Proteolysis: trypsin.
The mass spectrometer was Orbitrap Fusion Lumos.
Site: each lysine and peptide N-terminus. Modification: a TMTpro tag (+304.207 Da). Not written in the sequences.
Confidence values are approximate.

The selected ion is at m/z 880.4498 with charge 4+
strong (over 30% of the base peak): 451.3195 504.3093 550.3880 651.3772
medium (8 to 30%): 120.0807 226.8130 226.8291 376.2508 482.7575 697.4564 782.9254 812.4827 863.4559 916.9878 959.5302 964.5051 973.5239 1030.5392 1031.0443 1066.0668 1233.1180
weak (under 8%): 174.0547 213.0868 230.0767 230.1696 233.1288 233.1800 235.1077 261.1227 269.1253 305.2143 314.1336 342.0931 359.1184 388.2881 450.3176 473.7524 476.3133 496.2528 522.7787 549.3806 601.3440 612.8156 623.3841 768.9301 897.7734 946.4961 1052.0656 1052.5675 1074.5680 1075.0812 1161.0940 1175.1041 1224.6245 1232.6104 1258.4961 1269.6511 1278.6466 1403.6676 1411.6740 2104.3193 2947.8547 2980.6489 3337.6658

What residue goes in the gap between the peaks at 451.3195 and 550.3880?
The gap equals 99.0685 and corresponds to valine (V), which has a residue mass of 99.0684.

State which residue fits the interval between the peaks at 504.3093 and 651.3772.
Subtraction gives 147.0679, which matches the residue mass of phenylalanine (F) (147.0684).

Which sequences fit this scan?
AQFPDTPYIARPGNINAW(+31.99)DNEDFVK
Conf.: 90%
Next best: nothing close

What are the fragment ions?
451.32: y1, 550.39: y2, 651.38: b3, 504.31: b2, 782.93: b11^2, 697.46: y3, 964.51: b6, 812.48: y4, 863.46: b5, 120.08: imm(F), 1031.04: b16^2 M+1, 376.25: b1, 1066.07: b17^2, 1233.12: b19^2 M+1, 973.52: b15^2, 916.99: b14^2, 1030.54: b16^2, 623.38: a3, 1411.67: b22^2, 314.13: internal PDT, 305.21: tag ion, 213.09: internal PD, 946.50: b6-H2O, 1232.61: b19^2, 233.13: internal PY-CO, 496.25: internal PGNIN, 1175.10: b18^2, 359.12: internal DNE, 230.08: internal DN, 261.12: internal PY, 1224.62: b8, 476.31: a2, 269.13: internal PGN, 601.34: internal PYIAR

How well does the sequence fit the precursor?
Theoretical m/z 880.4514; mass error -1.8 ppm.